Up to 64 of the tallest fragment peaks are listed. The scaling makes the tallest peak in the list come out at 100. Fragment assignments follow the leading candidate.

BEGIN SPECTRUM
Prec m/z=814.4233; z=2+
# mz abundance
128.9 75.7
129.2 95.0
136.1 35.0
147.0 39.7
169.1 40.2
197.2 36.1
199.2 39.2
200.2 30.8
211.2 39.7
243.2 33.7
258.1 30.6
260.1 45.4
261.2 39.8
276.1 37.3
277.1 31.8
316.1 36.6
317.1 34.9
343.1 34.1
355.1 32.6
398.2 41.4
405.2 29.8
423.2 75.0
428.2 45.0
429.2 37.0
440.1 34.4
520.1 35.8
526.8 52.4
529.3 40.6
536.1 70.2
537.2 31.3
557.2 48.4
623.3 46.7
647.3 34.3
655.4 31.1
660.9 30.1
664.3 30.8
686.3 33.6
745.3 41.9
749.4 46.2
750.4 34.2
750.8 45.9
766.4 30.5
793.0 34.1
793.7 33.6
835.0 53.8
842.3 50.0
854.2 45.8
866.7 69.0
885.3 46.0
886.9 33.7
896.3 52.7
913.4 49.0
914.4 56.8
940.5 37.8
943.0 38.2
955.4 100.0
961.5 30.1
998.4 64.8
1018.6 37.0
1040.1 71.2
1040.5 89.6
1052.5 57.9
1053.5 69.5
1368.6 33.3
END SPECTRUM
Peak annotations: y1 at 147.0 | y2 at 276.1 | y3 at 423.2 | y4 at 536.1 | y7 at 940.5 | y8 at 1053.5 | y11 at 1368.6 | b2 at 260.1 | y3-H2O at 405.2 | b4-H2O at 428.2 | b5-H2O at 557.2 | imm(Y) at 136.1 | y4 13C at 537.2
Possible peptides:
- MKGEELYQLLFEK (confidence 0.98)
Mods: none
Elemental formula: C75H118N16O22S
Theoretical neutral mass: 1626.8327 Da
Precursor error: -0.4 ppm
Cleavages seen: 7 of 12
Protein match: DUF3067 domain-containing protein (Tery_1800, Q114L5)

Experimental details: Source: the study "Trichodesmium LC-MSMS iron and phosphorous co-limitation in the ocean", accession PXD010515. The sample was obtained from Trichodesmium erythraeum IMS101. Sample details: strain: IMS101. The sample was digested using trypsin. For these measurements the instrument was Orbitrap Fusion. Fragments were measured at unit resolution, so match them within 0.5 m/z.